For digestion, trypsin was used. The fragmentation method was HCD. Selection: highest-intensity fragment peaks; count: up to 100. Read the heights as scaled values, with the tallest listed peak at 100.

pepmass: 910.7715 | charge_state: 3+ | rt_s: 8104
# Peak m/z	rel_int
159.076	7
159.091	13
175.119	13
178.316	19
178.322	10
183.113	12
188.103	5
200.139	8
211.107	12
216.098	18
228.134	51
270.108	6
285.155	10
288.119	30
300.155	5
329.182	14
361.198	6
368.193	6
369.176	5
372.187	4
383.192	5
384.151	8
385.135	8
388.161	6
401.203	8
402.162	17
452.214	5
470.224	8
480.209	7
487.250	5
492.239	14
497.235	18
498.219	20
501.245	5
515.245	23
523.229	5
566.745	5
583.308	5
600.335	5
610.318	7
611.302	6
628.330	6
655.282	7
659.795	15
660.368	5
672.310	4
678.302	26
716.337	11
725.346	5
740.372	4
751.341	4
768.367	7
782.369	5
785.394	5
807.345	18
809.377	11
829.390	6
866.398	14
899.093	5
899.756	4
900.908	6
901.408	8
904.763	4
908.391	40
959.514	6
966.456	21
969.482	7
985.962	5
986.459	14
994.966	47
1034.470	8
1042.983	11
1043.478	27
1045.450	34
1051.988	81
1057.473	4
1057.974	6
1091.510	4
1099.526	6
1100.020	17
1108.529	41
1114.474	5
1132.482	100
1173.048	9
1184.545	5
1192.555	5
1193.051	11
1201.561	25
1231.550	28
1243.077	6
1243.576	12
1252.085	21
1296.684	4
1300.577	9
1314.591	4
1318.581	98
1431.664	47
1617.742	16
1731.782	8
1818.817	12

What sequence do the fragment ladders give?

With m/z 910.7715 and charge 3+, the precursor has a neutral mass of 2729.293 Da.

Reading the y ions from the C-terminus, with water plus a proton (19.018) as the start:
y1 175.119: +156.101 = R
y2 361.198: +186.079 = W
y3 492.239: +131.041 = M
y(n) 678.302: +186.063 = tentatively W, or A + D, or E + G, order unknown
y(n) 807.345: +129.043 = E
y(n) 908.391: +101.046 = T
y(n) 1045.450: +137.059 = H
y(n) 1132.482: +87.032 = S
y(n) 1231.550: +99.068 = V
y(n) 1318.581: +87.031 = S
y(n) 1431.664: +113.083 = L/I
y(n) 1617.742: +186.078 = W
y(n) 1731.782: +114.040 = N
y(n) 1818.817: +87.035 = S
Spacing between the final y ion and MH+: 911.48 = an unassigned stretch

From a start of one proton (1.007), the b ions read from the N-terminal end:
b2 228.134: +227.127 = tentatively A + R, or L/I + N, or Q + V, order unknown
b3 329.182: +101.048 = T
b(n) 515.245: +186.063 = tentatively W, or A + D, or E + G, order unknown
b(n) 628.330: +113.085 = L/I

From b 628.330, y 1818.817 and the neutral mass: 284.16 = tentatively Q + R, order unknown

Together the steps give (227.127 Da)T(186.063 Da)L(284.16 Da)SNWLSVSHTE(186.063 Da)MWR, with each open stretch written as its mass. Read L as L or I.

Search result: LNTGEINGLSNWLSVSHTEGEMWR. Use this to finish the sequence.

227.127: LN, 227.127 by calculation
186.063: GE, 186.064 by calculation
284.16: NGL, 284.148 by calculation
186.063: GE, 186.064 by calculation
Peptide mass: 2729.287 Da (calculated).

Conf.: 99%
Annotation: 1132.48 y9; 1318.58 y11; 1051.99 y18++; 228.13 b2; 1431.66 y12; 994.97 y17++; 1108.53 y19++; 908.39 y7; 1045.45 y8; 288.12 internal TGE; 1231.55 y10; 1043.48 y18-NH3++; 678.30 y5; 1201.56 y21++; 515.25 b5; 966.46 y16++; 1252.09 y22++; 498.22 b5-NH3; 216.10 internal NT; 497.24 b5-H2O; 807.35 y6; 1100.02 y19-NH3++; 402.16 internal NTGE; 1617.74 y13; 659.80 y11++; 866.40 y14++; 492.24 y3; 986.46 y17-NH3++; 329.18 b3; 175.12 y1; 159.09 Imm-W; 211.11 b2-NH3; 1243.58 y22-NH3++; 1818.82 y15; 809.38 y13++; 1042.98 y18-H2O++; 1193.05 y21-NH3++; 716.34 y12++; 285.16 internal ING; 1173.05 y20++; 1300.58 y11-H2O; 401.20 internal TGEI; 200.14 a2; 1731.78 y14; 901.41 y15-NH3++; 159.08 internal TG; 610.32 b6-H2O; 270.11 internal TGE-H2O; 361.20 y2; 900.91 y15-H2O++; 1243.08 y22-H2O++; 388.16 internal SNW; 611.30 b6-NH3; 368.19 b4-H2O; 1099.53 y19-H2O++; 628.33 b6; 600.34 a6; 369.18 b4-NH3; 566.75 y9++; 188.10 internal NT-CO; 487.25 a5; 1114.47 y9-H2O; 523.23 y8++; 985.96 y17-H2O++; 300.16 internal GEI; 501.25 internal LSNW; 1192.56 y21-H2O++; 782.37 b8-NH3; 725.35 b7-NH3; 904.76 precursor-H2O+++; 372.19 internal NGLS